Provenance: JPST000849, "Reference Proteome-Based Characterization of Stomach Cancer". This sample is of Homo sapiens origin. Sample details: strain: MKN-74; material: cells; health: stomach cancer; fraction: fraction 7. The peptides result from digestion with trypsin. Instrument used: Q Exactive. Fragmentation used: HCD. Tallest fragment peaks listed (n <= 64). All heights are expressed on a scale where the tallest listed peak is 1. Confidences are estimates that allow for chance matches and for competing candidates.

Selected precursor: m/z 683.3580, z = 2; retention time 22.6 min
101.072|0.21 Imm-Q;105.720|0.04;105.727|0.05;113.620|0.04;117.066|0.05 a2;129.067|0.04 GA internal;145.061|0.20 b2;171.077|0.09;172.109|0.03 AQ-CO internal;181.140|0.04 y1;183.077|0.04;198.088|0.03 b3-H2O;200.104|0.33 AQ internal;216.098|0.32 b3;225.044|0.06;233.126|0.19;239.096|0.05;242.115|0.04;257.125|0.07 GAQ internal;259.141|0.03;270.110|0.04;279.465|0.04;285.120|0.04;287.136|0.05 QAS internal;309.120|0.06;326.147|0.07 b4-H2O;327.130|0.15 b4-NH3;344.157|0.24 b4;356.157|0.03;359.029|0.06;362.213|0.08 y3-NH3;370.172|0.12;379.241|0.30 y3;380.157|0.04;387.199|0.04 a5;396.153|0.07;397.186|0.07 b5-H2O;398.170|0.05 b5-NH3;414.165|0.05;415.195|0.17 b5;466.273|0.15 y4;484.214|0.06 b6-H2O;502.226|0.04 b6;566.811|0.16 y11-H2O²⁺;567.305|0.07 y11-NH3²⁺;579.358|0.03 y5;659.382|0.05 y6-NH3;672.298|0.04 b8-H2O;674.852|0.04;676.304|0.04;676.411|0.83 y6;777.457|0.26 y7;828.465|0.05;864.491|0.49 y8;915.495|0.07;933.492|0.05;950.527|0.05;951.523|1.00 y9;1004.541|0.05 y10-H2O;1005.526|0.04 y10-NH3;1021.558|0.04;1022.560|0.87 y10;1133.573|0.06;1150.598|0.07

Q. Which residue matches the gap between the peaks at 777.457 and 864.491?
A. They sit 87.034 apart, and that matches serine (S) (residue mass 87.032).

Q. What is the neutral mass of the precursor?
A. 1364.701 Da, which is the difference m/z − 1.00728 multiplied by 2.

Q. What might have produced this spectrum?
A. SGAQASSTPLSPTR(+6.02) - 0.99

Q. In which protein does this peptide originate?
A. Prelamin-A/C (LMNA, P02545), residues 12 to 25.

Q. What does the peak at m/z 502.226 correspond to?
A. m/z 502.226, ion b6, the first 6 residues (SGAQAS), charge 1+.